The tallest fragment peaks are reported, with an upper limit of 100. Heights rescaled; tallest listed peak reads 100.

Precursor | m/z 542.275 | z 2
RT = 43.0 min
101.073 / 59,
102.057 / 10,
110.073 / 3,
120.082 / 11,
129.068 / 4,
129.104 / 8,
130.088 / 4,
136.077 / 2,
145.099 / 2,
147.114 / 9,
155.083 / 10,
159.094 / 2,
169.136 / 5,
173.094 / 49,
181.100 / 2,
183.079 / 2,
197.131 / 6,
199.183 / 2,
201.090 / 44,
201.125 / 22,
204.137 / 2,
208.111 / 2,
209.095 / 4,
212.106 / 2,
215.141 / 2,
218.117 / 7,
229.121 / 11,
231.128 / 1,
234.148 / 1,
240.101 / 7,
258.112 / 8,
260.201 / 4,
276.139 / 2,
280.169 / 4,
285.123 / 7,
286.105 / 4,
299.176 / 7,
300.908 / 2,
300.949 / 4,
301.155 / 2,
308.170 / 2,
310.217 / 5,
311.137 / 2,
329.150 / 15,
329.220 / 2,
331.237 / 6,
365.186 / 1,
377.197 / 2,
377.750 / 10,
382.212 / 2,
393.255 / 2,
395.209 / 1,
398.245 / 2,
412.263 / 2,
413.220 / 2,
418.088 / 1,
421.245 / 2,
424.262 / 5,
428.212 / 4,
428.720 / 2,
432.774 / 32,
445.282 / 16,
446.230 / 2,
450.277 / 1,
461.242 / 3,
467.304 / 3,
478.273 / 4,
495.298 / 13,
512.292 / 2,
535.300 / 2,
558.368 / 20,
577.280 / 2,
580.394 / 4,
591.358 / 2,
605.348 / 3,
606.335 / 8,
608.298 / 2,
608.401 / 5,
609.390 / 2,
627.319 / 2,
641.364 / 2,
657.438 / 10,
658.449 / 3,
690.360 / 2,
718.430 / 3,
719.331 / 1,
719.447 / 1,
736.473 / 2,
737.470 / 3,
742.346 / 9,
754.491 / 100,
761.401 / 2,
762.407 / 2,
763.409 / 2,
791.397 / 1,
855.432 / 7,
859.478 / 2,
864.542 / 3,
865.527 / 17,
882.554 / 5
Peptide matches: {"DLLDDVKHE": 0.90}
Modifications: none | Calculated monoisotopic mass: 1082.5244 Da | Share of listed intensity explained: 11% | Backbone bonds with an ion: 6 of 8 | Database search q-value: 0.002 | Precursor neutral mass: 1082.535 Da | Residues the ladder does not order: D1-L2, H8-E9
Matched peaks: 201.125 is a(2), 229.121 is b(2), 102.057 is Imm-E, 742.346 is y(6), 285.123 is y(2), 855.432 is y(7), 110.073 is Imm-H, 627.319 is y(5), 413.220 is y(3), 512.292 is y(4), 395.209 is y(3)-H2O
Looks chimeric with: AEQPVLNALK [z=2] - 147.114 is y(1), 201.090 is b(2), 260.201 is y(2), 329.150 is b(3), 331.237 is y(3), 445.282 is y(4), 558.368 is y(5), 657.438 is y(6), 754.491 is y(7), 882.554 is y(8)

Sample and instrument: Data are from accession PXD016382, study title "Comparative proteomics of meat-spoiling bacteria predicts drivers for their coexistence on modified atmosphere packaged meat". Experimental condition: material: bacterial cells; medium: meat simulation medium; time: exponential growth phase. Digestion was done with trypsin. Fragment spectra were generated by HCD and measured on Q Exactive HF-X.